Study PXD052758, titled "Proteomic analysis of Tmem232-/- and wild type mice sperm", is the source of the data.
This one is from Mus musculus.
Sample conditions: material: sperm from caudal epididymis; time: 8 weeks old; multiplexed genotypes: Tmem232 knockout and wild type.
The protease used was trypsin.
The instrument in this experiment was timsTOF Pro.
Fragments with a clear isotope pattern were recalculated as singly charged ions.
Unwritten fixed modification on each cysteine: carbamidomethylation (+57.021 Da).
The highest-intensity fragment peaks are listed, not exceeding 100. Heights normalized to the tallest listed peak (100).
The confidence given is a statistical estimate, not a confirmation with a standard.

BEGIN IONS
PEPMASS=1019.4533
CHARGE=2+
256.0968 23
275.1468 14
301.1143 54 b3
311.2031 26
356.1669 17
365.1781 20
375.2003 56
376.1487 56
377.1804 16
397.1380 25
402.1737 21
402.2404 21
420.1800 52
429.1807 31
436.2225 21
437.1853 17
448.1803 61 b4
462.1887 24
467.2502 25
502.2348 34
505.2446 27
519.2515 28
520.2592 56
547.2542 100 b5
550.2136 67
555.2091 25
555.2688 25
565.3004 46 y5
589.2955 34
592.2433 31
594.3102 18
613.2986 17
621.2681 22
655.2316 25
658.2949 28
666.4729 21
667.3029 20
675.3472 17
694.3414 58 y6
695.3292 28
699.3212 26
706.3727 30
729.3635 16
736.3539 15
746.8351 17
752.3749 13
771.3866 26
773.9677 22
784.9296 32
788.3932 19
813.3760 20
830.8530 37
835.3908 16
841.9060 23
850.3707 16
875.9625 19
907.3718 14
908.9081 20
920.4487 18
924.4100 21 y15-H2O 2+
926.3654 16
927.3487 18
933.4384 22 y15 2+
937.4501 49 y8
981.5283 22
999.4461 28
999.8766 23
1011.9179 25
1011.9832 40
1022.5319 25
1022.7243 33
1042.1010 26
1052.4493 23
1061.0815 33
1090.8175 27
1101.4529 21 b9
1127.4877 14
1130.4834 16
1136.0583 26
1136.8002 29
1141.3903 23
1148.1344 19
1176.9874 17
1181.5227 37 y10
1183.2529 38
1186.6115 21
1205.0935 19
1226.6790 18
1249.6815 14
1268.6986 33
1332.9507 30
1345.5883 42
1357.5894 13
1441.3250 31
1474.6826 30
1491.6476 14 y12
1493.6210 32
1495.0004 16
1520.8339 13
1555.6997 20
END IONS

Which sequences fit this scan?
GDQFVFYEDWGETMVSK
Posterior probability: 0.99
Next best: none

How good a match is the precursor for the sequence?
The mass error is +4.6 ppm, as the calculated m/z is 1019.4486.

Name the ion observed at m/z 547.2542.
The ion b5 gives the peak at m/z 547.2542; it corresponds to the first 5 residues (GDQFV), charge 1+.